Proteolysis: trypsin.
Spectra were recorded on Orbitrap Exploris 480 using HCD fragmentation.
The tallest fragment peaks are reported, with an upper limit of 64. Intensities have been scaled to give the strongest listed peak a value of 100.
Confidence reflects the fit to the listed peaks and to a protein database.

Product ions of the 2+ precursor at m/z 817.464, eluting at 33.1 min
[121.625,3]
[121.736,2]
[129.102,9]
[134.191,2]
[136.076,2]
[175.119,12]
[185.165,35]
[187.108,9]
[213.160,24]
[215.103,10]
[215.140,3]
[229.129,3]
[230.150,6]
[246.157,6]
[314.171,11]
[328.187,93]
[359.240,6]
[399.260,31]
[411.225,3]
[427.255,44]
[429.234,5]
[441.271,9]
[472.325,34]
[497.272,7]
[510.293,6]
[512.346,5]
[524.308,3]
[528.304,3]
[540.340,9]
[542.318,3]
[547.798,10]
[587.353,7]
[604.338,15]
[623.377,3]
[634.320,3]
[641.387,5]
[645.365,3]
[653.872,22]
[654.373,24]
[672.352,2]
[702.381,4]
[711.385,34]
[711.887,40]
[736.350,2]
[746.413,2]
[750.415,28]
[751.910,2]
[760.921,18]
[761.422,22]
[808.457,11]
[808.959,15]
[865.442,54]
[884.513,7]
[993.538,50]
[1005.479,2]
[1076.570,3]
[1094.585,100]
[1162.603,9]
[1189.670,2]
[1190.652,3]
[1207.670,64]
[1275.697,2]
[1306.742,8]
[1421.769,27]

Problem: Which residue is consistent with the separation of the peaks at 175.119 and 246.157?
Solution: Observed difference: 71.038. Matching residue: alanine (A). Residue mass: 71.037.

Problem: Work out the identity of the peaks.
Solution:
- 175.119: y1
- 246.157: y2
- 359.240: y3
- 472.325: y4
- 587.353: y5
- 750.415: y6
- 865.442: y7
- 993.538: y8
- 497.272: y8²⁺
- 1094.585: y9
- 547.798: y9²⁺
- 1207.670: y10
- 604.338: y10²⁺
- 1306.742: y11
- 653.872: y11²⁺
- 1421.769: y12
- 711.385: y12²⁺
- 760.921: y13²⁺
- 213.160: b2
- 328.187: b3
- 427.255: b4
- 540.340: b5
- 641.387: b6
- 884.513: b8
- 1162.603: b10
- 229.129: y2-NH3
- 1076.570: y9-H2O
- 1190.652: y10-NH3
- 645.365: y11-NH3²⁺
- 702.381: y12-H2O²⁺
- 751.910: y13-H2O²⁺
- 623.377: b6-H2O
- 185.165: a2
- 399.260: a4
- 512.346: a5
- 808.457: precursor-H2O²⁺
- 187.108: int. VD-CO
- 215.103: int. VD
- 215.140: int. LT
- 230.150: int. TK
- 314.171: int. VDV
- 429.234: int. DVLT
- 136.076: imm. Y
- 654.373: y11²⁺ iso1
- 711.887: y12²⁺ iso1
- 761.422: y13²⁺ iso1
- 808.959: precursor-H2O²⁺ iso1

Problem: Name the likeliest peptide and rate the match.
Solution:
  IVDVLTKDYDIIAR, probability 99%

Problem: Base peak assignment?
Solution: At m/z 1094.585: y9, corresponding to the last 9 residues (TKDYDIIAR), charge 1+.